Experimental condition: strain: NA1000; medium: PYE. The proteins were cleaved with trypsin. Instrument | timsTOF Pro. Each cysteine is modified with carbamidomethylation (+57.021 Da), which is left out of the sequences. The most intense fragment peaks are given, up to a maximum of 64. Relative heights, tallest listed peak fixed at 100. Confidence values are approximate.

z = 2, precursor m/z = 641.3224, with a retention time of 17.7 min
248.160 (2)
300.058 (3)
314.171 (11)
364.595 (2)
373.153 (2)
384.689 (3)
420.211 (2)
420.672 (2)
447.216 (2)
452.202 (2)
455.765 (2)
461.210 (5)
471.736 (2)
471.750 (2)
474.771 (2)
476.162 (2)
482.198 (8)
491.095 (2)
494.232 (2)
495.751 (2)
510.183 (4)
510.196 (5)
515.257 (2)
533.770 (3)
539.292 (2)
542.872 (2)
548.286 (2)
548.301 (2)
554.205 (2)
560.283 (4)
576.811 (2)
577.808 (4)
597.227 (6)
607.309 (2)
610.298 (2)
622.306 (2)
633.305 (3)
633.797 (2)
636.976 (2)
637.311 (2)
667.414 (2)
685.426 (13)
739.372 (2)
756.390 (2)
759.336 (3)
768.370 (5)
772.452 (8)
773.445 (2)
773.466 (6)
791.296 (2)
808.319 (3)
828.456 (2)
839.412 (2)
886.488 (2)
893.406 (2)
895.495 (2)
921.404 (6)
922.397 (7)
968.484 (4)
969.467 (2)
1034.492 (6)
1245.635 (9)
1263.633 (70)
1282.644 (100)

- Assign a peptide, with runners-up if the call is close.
  - EGEGHSPNLLTK	99%

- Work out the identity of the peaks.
  y2 at 248.160; b9-H2O^2 at 452.202; b9^2 at 461.210; y9-H2O^2 at 474.771; a5 at 482.198; b5 at 510.196; y10-H2O^2 at 539.292; y10^2 at 548.286; y11^2 at 576.811; b6 at 597.227; y6-H2O at 667.414; y6 at 685.426; y7 at 772.452; b8-NH3 at 791.296; b8 at 808.319; a9 at 893.406; b9 at 921.404; b10 at 1034.492

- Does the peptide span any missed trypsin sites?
  No site was missed.

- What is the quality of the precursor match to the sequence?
  Referenced to the computed m/z of 641.3253, the error is -4.5 ppm.